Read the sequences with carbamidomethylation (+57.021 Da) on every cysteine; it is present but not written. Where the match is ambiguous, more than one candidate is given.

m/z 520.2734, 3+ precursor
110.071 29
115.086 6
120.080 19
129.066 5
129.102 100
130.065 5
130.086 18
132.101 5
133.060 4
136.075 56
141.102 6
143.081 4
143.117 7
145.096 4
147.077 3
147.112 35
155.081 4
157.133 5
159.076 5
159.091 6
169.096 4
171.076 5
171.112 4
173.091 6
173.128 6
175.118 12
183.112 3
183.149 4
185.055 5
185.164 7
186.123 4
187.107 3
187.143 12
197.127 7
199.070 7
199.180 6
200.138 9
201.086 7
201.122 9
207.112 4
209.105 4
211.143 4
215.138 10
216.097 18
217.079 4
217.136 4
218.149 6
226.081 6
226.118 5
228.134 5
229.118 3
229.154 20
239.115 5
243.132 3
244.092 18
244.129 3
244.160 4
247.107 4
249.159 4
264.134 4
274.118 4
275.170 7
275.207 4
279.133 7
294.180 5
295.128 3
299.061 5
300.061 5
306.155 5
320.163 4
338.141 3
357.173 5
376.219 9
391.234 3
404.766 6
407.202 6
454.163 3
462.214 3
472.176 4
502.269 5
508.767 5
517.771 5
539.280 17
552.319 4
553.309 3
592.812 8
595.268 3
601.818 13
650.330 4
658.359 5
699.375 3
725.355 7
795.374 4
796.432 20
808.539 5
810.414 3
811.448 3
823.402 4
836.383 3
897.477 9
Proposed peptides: {"NELPAHTPFGGYKK": "99%"}
Mods: none
Elemental formula: C72H107N19O20
Theoretical neutral mass: 1557.7940 Da
Precursor error: +2.8 ppm
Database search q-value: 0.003
Measured neutral mass: 1557.798 Da
Residues the ladder does not order: N1-E2, P4-A5, F9-Y12
Fragment matches:
110.071	imm H
120.080	imm F
129.102	y(1)-H2O
130.086	y(1)-NH3
136.075	imm Y
147.112	y(1)
216.097	a(2)
226.081	b(2)-H2O
244.092	b(2)
275.207	y(2)
306.155	int(PAH)
357.173	b(3)
407.202	int(PAHT)
508.767	y(9)-H2O 2+
517.771	y(9) 2+
592.812	y(11)-H2O 2+
601.818	y(11) 2+
650.330	int(PFGGYK)
658.359	y(12) 2+
699.375	y(6)
796.432	y(7)
897.477	y(8)

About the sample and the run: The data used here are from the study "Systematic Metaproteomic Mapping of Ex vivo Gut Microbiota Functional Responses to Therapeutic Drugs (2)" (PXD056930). Conditions of this sample: organism: human gut metagenome; material: feces (ex vivo cultured gut microbiota). Peptides were generated by digestion with trypsin. Data were collected with HCD fragmentation on Orbitrap Exploris 480.